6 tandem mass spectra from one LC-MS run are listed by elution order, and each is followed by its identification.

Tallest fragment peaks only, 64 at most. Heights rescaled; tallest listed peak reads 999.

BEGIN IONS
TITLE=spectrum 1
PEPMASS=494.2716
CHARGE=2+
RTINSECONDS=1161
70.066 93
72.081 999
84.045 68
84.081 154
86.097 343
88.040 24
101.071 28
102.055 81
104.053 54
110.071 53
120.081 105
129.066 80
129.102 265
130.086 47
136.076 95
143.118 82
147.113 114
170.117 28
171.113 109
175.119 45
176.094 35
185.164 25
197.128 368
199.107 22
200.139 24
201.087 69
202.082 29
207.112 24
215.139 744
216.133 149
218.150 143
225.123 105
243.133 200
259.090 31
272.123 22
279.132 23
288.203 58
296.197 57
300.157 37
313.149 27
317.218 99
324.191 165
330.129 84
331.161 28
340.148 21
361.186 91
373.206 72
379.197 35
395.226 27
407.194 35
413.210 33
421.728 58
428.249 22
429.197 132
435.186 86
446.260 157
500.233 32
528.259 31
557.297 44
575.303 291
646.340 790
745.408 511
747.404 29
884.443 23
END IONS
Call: EIVAEEVAK
How sure: near certain
PTMs: none
Monoisotopic mass: 986.5284 Da
Backbone bonds with an ion: 7 of 8
Protein match: histidine--tRNA ligase (NEZAVI_LOCUS2281, A0A9P0GXA2)
Residues whose order the peaks leave open: E1-I2
Marked peaks: 72.081 -> imm(V), 84.045 -> imm(E-H2O), 84.081 -> imm(K-NH3), 86.097 -> imm(L/I), 102.055 -> a1, 129.102 -> y1-H2O, 130.086 -> y1-NH3, 143.118 -> internal-VA-CO, 147.113 -> y1, 171.113 -> internal-VA, 200.139 -> y2-H2O, 201.087 -> internal-AE, 215.139 -> a2, 218.150 -> y2, 225.123 -> b2-H2O, 243.133 -> b2, 259.090 -> internal-EE, 300.157 -> internal-VAE, 317.218 -> y3, 324.191 -> b3-H2O, 330.129 -> internal-AEE, 373.206 -> y7^2, 395.226 -> b4-H2O, 428.249 -> y4-H2O, 429.197 -> internal-VAEE, 446.260 -> y4, 557.297 -> y5-H2O, 575.303 -> y5, 646.340 -> y6, 745.408 -> y7

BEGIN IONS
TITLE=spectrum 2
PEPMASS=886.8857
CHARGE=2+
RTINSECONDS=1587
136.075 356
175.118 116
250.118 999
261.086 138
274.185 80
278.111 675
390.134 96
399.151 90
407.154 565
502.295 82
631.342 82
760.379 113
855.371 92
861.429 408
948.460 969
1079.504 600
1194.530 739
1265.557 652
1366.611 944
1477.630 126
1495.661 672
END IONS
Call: NYETADMSTEEEVVR
How sure: near certain
PTMs: none
Monoisotopic mass: 1771.7571 Da
Backbone bonds with an ion: 12 of 14
Protein match: Proteasome subunit alpha type (NEZAVI_LOCUS2555, A0A9P0E812)
Residues whose order the peaks leave open: N1-Y2, E12-V13
Marked peaks: 136.075 -> imm(Y), 175.118 -> y1, 250.118 -> a2, 261.086 -> b2-NH3, 274.185 -> y2, 278.111 -> b2, 390.134 -> b3-NH3, 407.154 -> b3, 502.295 -> y4, 631.342 -> y5, 760.379 -> y6, 861.429 -> y7, 948.460 -> y8, 1079.504 -> y9, 1194.530 -> y10, 1265.557 -> y11, 1366.611 -> y12, 1477.630 -> y13-H2O, 1495.661 -> y13

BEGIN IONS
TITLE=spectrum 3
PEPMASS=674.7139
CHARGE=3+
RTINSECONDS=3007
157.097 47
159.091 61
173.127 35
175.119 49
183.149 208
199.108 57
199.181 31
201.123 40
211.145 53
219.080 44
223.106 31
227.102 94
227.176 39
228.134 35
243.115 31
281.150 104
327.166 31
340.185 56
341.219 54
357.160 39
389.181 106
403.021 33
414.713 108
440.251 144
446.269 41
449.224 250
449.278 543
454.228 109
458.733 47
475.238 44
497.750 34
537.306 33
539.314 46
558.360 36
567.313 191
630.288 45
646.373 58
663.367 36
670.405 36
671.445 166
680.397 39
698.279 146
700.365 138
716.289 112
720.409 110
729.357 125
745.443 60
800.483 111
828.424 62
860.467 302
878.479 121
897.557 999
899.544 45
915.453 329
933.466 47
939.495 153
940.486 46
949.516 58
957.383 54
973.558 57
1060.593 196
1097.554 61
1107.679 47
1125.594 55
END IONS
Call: LPTQPYQSPIPELNLIAK
How sure: near certain
PTMs: none
Monoisotopic mass: 2021.1197 Da
Backbone bonds with an ion: 10 of 17
Protein match: Uncharacterized protein (NEZAVI_LOCUS10914, A0A9P0HH97)
Residues whose order the peaks leave open: L1-P2, T3-Q4, P9-I10, N14-K18
Marked peaks: 183.149 -> a2, 199.108 -> internal-PT, 199.181 -> internal-LI-CO, 201.123 -> y2-NH3, 211.145 -> b2, 227.102 -> internal-PE, 227.176 -> internal-LI, 228.134 -> internal-LN, 327.166 -> internal-PTQ, 340.185 -> internal-IPE, 341.219 -> internal-LNL, 389.181 -> internal-QPY, 440.251 -> b4, 449.278 -> y8^2, 454.228 -> internal-PELN, 537.306 -> b5, 558.360 -> y5, 567.313 -> internal-PELNL, 671.445 -> y6, 680.397 -> internal-PELNLI, 700.365 -> b6, 800.483 -> y7, 828.424 -> b7, 915.453 -> b8, 1107.679 -> y10, 1125.594 -> b10
Likely interfering peptide: GVMSIDVTDLLGK [z=2] - 157.097 -> b2, 646.373 -> y6, 745.443 -> y7, 860.467 -> y8, 973.558 -> y9, 1060.593 -> y10

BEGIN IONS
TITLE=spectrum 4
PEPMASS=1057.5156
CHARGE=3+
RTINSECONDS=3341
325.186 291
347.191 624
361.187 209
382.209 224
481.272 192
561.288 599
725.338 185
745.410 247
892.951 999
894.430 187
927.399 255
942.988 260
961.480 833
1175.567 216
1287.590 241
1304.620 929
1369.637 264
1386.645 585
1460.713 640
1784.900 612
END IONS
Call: VFNPANGQC[Carbamidomethyl]IADVPNLGVEDVSEAIDVAEK
How sure: very likely
PTMs: carbamidomethylation on C9
Monoisotopic mass: 3169.5238 Da
Backbone bonds with an ion: 10 of 29
Protein match: Aldehyde dehydrogenase domain-containing protein (NEZAVI_LOCUS4236, A0A9P0EGN5)
Residues whose order the peaks leave open: V1-N3, P4-D12, P14-L16, G17-V18, D20-V21, S22-E23, A24-I25, D26-V27, A28-K30
Marked peaks: 325.186 -> internal-PNL, 347.191 -> y3, 361.187 -> b3, 382.209 -> internal-PNLG, 561.288 -> y5, 745.410 -> y7, 892.951 -> y17^2, 961.480 -> y9, 1175.567 -> y11, 1287.590 -> b12, 1304.620 -> y12, 1369.637 -> b13-NH3, 1386.645 -> b13, 1460.713 -> y14, 1784.900 -> y17

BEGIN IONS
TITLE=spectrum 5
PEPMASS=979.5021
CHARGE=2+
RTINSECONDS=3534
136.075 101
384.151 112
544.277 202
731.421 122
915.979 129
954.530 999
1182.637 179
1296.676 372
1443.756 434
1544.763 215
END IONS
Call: IGDQTFNDLPSLLSFYK
How sure: very likely
PTMs: none
Monoisotopic mass: 1956.9833 Da
Backbone bonds with an ion: 5 of 16
Protein match: Adapter molecule Crk (NEZAVI_LOCUS3980, A0A9P0E7Y5)
Residues whose order the peaks leave open: I1-T5, D8-L9, P10-L13, S14-K17
Marked peaks: 136.075 -> imm(Y), 544.277 -> y4, 954.530 -> y8, 1182.637 -> y10, 1296.676 -> y11, 1443.756 -> y12

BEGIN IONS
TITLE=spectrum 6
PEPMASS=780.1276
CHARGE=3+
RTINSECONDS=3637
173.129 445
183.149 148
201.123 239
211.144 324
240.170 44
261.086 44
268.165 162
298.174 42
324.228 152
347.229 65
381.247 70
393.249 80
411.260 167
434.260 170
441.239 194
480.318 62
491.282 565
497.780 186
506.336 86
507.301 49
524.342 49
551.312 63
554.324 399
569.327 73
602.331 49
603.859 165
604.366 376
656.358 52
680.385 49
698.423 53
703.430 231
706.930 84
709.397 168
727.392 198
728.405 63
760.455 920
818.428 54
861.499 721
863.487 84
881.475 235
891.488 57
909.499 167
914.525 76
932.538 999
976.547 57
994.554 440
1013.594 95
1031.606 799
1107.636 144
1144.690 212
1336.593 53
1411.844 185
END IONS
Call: TVPILSSASAPGLIVATGVLGSSLK
How sure: near certain
PTMs: none
Monoisotopic mass: 2337.3519 Da
Backbone bonds with an ion: 15 of 24
Protein match: Sortilin-related receptor (NEZAVI_LOCUS730, A0A9P0E3D8)
Residues whose order the peaks leave open: T1-V2, S6-A10, P11-L13, S23-K25
Marked peaks: 173.129 -> a2, 183.149 -> internal-PI-CO, 201.123 -> b2, 211.144 -> internal-PI, 268.165 -> internal-PGL, 298.174 -> b3, 324.228 -> internal-PIL, 347.229 -> y3, 381.247 -> internal-PGLI, 393.249 -> b4-H2O, 411.260 -> b4, 434.260 -> y4, 480.318 -> internal-PGLIV, 491.282 -> y5, 506.336 -> b5-H2O, 507.301 -> y11-H2O^2, 524.342 -> b5, 569.327 -> internal-PILSSA, 604.366 -> y6, 703.430 -> y7, 760.455 -> y8, 861.499 -> y9, 909.499 -> b10-H2O, 914.525 -> y10-H2O, 932.538 -> y10, 1013.594 -> y11-H2O, 1031.606 -> y11, 1144.690 -> y12, 1411.844 -> y15

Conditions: This sample is of Nezara viridula origin. Digestion of the proteins employed trypsin. Spectra from Q Exactive Plus.